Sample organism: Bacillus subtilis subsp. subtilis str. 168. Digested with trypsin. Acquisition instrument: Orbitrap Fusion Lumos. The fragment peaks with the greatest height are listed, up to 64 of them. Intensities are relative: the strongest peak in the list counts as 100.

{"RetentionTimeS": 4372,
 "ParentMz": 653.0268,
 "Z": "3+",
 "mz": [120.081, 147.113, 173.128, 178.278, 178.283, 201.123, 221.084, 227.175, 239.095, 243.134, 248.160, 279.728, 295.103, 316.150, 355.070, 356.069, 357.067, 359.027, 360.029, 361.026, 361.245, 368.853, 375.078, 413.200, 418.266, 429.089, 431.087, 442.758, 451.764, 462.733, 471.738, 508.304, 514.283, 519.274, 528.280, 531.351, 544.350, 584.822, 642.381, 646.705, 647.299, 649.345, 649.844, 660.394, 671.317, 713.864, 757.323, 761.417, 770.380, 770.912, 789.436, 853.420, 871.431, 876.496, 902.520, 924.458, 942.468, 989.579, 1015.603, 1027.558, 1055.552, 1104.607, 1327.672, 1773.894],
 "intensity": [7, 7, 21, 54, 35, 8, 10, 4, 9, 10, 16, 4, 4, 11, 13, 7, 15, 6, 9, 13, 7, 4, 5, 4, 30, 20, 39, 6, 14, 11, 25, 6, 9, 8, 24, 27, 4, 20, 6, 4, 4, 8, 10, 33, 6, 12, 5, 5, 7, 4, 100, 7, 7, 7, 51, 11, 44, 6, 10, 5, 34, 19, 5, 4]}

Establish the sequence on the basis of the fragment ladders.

Precursor m/z 653.0268 at 3+ works out to 1956.059 Da neutral mass.

Take water plus a proton (19.018) as the start and read the y series from the C-terminus:
y1 147.113: +128.095 = K
y2 248.160: +101.047 = T
y3 361.245: +113.085 = L/I
y4 418.266: +57.021 = G
y5 531.351: +113.085 = L/I
y6 660.394: +129.043 = E
y7 789.436: +129.042 = E
y8 902.520: +113.084 = L/I
y9 1015.603: +113.083 = L/I
Gap between the last y ion and the whole peptide (MH+): 941.46 = residues not identified by this step

For the b series, read from the N-terminus and start from a proton (1.007):
b(n) 671.317: +670.310 = residues not identified by this step
b(n) 770.380: +99.063 = V
b(n) 871.431: +101.051 = T
b(n) 942.468: +71.037 = A
b(n) 1055.552: +113.084 = L/I

The steps fix (670.310 Da)VTALLEELGLTK, where a mass stands for residues that they leave open. Read L as L or I.

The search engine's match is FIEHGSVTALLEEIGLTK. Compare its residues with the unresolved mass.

670.310 Da is FIEHGS, whose residues add up to 670.307.
Its calculated mass is 1956.057 Da, and the precursor gives 1956.059.

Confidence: firm, 99%
Explained peaks:
- Imm-F, 120.08
- y1, 147.11
- y4-NH3++, 201.12
- LL internal, 227.18
- IE internal, 243.13
- y2, 248.16
- y3, 361.25
- y4, 418.27
- y8-H2O++, 442.76
- y8++, 451.76
- b9-H2O++, 462.73
- b9++, 471.74
- y9++, 508.30
- b10-H2O++, 519.27
- b10++, 528.28
- y5, 531.35
- b11++, 584.82
- y6-H2O, 642.38
- b12++, 649.35
- b12++ M+1, 649.84
- y6, 660.39
- b6, 671.32
- b13++, 713.86
- b7, 770.38
- y7, 789.44
- b8-H2O, 853.42
- b8, 871.43
- y8, 902.52
- b9-H2O, 924.46
- b9, 942.47
- y9, 1015.60
- a10, 1027.56
- b10, 1055.55